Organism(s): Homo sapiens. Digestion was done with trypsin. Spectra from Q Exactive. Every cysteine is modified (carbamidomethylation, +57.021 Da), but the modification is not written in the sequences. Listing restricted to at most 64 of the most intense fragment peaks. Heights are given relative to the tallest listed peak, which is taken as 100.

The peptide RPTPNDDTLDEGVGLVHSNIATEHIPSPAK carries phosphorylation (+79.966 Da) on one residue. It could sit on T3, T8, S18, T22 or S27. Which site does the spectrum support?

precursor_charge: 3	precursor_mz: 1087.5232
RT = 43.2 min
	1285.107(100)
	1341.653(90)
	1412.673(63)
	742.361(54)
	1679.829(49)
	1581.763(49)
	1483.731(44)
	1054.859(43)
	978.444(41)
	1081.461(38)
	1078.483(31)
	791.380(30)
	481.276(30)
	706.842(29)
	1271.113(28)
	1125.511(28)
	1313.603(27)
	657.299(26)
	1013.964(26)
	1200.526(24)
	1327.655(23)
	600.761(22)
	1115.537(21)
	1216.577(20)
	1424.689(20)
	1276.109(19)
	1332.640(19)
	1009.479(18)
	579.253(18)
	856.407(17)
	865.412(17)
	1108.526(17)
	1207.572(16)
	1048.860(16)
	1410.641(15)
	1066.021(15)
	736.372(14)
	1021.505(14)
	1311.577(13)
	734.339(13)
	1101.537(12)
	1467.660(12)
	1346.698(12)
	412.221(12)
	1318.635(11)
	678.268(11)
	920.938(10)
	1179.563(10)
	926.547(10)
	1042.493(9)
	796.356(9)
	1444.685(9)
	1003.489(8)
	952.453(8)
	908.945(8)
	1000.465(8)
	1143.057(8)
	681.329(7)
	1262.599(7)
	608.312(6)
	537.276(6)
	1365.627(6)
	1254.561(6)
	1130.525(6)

The modification lies on S27, hence RPTPNDDTLDEGVGLVHSNIATEHIPS(ph)PAK. The fragment evidence, b23(2+) at 1216.577, b24(2+) at 1285.107 and b25(2+) at 1341.653, agrees with S27 but not with T22. The evidence from b23(2+) at 1216.577, b24(2+) at 1285.107 and b25(2+) at 1341.653 fits S27 and not S18. Evidence: b24(2+) at 1285.107, b25(2+) at 1341.653 and b16 at 1679.829. Fits S27. Does not fit T8.

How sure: 0.98
Annotation:
1285.107: b24(2+)
1341.653: b25(2+)
1679.829: b16
1581.763: y14
1054.859: prec-98(3+)
791.380: y14(2+)
481.276: y5-98
1125.511: b10
1216.577: b23(2+)
1424.689: b27-98(2+)
1276.109: b24-18(2+)
1332.640: b25-18(2+)
1009.479: b19(2+)
579.253: y5
1207.572: b23-18(2+)
1410.641: b13
1066.021: b20(2+)
1311.577: b12
734.339: b14(2+)
1101.537: b21(2+)
1467.660: b14
1346.698: y13-98
796.356: b7
1444.685: y13
952.453: b18(2+)
908.945: b17(2+)
1000.465: b19-18(2+)
1143.057: b22-18(2+)
681.329: b6
1254.561: b11
1130.525: y10